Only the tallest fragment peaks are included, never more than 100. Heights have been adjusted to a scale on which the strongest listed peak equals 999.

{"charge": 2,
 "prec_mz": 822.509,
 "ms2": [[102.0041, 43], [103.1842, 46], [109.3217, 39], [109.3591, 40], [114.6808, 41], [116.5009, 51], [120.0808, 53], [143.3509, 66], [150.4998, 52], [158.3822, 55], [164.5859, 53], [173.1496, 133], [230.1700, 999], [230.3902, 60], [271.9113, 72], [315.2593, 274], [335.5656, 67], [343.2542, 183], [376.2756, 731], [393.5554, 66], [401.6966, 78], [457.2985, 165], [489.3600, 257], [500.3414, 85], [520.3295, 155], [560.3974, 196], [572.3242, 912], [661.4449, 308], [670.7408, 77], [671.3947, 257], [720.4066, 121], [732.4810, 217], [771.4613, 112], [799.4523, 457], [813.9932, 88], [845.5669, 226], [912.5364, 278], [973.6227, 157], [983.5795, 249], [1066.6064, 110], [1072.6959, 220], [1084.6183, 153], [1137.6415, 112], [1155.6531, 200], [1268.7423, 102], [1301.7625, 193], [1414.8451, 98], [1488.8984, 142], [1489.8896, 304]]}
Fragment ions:
y1+ +K[TMT6plex] 376.2756
y2+ +I 489.3600
y3+ +A 560.3974
y4+ +T 661.4449
y5+ +A 732.4810
y6+ +L 845.5669
y7+ +Q 973.6227
y8+ +V 1072.6959
y10+ +ND 1301.7625
b1+ +[TMT6plex]-I 343.2542
b2+ +N 457.2985
b3+ +D 572.3242
b4+ +V 671.3947
b5+ +Q 799.4523
b6+ +L 912.5364
b7+ +A 983.5795
b8+ +T 1084.6183
b9+ +A 1155.6531
b10+ +I 1268.7423
b8-H2O+ 1066.6064
b9-H2O+ 1137.6415
a1+ 315.2593
a5+ 771.4613
precursor-NH3++ 813.9932
intact tag 230.1700
Candidate peptides:
1. [TMT6plex]-INDVQLATAIK[TMT6plex], probability 99%
Theoretical neutral mass: 1643.0024 Da | Bonds covered: 10 of 10 | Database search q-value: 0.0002 | Source protein: Interferon-gamma-inducible GTPase IFGGB2 protein (IFGGB2, J7NP21) | Order not fixed by the main ion series: none

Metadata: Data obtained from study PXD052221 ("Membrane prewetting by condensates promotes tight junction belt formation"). The sample was obtained from Canis lupus familiaris. The sample: strain: MDCK-II. For digestion, trypsin was used. Acquired on Orbitrap Fusion Lumos.